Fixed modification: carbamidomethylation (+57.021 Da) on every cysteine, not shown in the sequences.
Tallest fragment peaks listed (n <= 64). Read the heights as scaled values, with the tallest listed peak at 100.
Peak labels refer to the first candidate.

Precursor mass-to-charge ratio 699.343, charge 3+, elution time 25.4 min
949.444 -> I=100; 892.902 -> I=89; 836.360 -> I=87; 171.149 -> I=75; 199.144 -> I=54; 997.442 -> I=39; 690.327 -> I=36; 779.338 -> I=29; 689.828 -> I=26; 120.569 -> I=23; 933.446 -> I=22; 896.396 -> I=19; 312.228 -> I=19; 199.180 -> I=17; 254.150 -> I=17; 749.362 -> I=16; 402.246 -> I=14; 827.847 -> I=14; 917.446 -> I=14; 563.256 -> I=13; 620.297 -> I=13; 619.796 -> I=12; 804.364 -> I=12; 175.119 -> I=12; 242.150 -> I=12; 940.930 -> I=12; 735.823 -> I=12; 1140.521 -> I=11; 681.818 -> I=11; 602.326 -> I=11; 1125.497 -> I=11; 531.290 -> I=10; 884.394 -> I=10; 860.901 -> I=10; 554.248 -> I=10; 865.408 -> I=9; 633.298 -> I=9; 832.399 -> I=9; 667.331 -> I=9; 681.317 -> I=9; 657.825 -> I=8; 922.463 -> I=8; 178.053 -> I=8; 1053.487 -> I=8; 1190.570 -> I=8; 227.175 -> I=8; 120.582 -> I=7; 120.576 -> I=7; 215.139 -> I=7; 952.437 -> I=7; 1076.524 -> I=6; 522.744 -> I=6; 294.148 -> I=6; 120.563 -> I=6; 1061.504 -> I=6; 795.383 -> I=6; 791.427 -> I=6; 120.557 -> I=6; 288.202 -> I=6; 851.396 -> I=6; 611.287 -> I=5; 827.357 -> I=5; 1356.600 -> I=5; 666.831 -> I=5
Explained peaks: y2 = 294.148 | y7 = 851.396 | y8 = 952.437 | y9 = 1053.487 | y10 = 1140.521 | y12 = 1356.600 | y13++ = 735.823 | y14++ = 779.338 | y15++ = 836.360 | y16++ = 892.902 | y17++ = 949.444 | y17+++ = 633.298 | b2 = 199.144 | b3 = 312.228 | y10-CH4SO = 1076.524 | y15-CH4SO++ = 804.364 | y15-H2O++ = 827.357 | y15-NH3++ = 827.847 | y16-CH4SO++ = 860.901 | y16-NH3++ = 884.394 | y17-CH4SO++ = 917.446 | y17-NH3++ = 940.930 | a2 = 171.149 | internal-IL-CO = 199.180 | internal-IL = 227.175
Match: VVILNSNSESTTGEENKM(+15.99)K
Chance of being right: 99%
Mods: oxidation on M18; Calculated mass: 2095.0103 Da; Backbone bonds with an ion: 11 of 18; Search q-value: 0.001; From protein: Condensin complex subunit capg-1 (capg-1, G5EFJ4); Residues: 386-404; Protein's organism: Caenorhabditis elegans; Neutral mass: 2095.007 Da; Residues whose order the peaks leave open: S8-E9, G13-K17, M18-K19

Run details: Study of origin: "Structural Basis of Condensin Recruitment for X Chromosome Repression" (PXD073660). Material from Caenorhabditis elegans was analysed. Sample conditions: treatment: BS3 cross-linking; dose: 0.5 mM BS3; extract: in-gel trypsin digest of cross-linked bands. Enzyme: trypsin. Spectrometer: Orbitrap Ascend.